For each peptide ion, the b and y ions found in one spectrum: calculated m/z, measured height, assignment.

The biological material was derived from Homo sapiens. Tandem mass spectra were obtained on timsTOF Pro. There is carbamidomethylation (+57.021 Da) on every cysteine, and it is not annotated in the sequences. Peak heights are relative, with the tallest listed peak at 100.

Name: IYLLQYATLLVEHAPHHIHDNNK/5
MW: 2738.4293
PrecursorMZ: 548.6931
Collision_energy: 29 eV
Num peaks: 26
261.156 79 y2
277.155 62 b2
375.199 86 y3
390.239 68 b3
439.217 84 y7 2+
490.226 36 y4
503.323 36 b4
507.747 64 y8 2+
556.273 93 y9 2+
591.792 22 y10 2+
627.284 65 y5
631.381 48 b5
660.321 58 y11 2+
740.369 88 y6
774.377 53 y13 2+
794.445 20 b6
830.919 77 y14 2+
865.482 42 b7
877.427 40 y7
887.461 62 y15 2+
937.985 68 y16 2+
966.529 20 b8
1014.486 100 y8
1111.539 59 y9
1125.613 53 b19 2+
1182.576 17 y10

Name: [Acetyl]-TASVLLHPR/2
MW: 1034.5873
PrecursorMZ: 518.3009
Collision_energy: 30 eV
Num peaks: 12
272.172 3 y2
302.135 31 b3
401.203 28 b4
409.231 100 y3
514.287 40 b5
522.315 18 y4
635.399 60 y5
734.467 25 y6
764.430 8 b7
821.499 27 y7
861.483 31 b8
892.536 23 y8

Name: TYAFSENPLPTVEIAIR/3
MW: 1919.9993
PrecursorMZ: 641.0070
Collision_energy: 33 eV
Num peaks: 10
336.155 35 b3
359.240 35 y3
449.771 39 y8 2+
472.324 23 y4
483.224 100 b4
700.435 40 y6
813.341 28 b7
898.536 76 y8
1011.620 39 y9
1108.672 40 y10

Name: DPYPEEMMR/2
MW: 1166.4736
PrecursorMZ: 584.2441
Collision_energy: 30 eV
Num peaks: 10
306.159 24 y2
376.150 30 b3
437.200 19 y3
473.203 24 b4
566.242 10 y4
695.285 16 y5
731.288 19 b6
792.338 100 y6
955.401 24 y7
1052.454 14 y8

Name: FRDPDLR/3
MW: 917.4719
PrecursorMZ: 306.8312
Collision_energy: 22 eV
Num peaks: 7
288.203 46 y2
304.177 88 b2
386.209 84 y6 2+
403.230 87 y3
419.204 54 b3
500.283 67 y4
631.283 100 b5